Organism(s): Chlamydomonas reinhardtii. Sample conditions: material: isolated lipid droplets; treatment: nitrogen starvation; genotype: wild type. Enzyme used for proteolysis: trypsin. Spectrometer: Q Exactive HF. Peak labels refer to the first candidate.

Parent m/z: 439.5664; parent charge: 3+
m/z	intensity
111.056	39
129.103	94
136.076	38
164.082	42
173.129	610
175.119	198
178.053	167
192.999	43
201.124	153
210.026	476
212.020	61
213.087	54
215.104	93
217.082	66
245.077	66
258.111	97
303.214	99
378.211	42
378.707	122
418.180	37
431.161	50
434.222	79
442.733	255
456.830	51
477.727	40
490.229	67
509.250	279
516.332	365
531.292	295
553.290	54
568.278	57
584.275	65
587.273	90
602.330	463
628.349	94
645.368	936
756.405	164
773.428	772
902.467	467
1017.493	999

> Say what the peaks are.
a_2+ = 173.13; y_1+ = 175.12; b_2+ = 201.12; int VD = 215.10; int DE-CO = 217.08; int DE = 245.08; y_2+ = 303.21; y_6-H2O++ = 378.21; y_6-NH3++ = 378.71; y_7-H2O++ = 442.73; y_8++ = 509.25; y_4+ = 516.33; y_5-NH3+ = 628.35; y_5+ = 645.37; y_6-NH3+ = 756.41; y_6+ = 773.43; y_7+ = 902.47; y_8+ = 1017.49

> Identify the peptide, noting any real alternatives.
SLVDEQENVKR (0.99)

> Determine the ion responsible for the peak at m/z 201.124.
m/z 201.124 is b_2+: the first 2 residues (SL), charge 1+.

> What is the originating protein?
Ribulose bisphosphate carboxylase/oxygenase activase, chloroplastic (P23489), residues 371 to 381; number of other genes with the same peptide: 1.

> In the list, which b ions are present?
b2.

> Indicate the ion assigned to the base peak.
Ion: y_8+. m/z: 1017.493. Corresponds to the last 8 residues (DEQENVKR), charge 1+.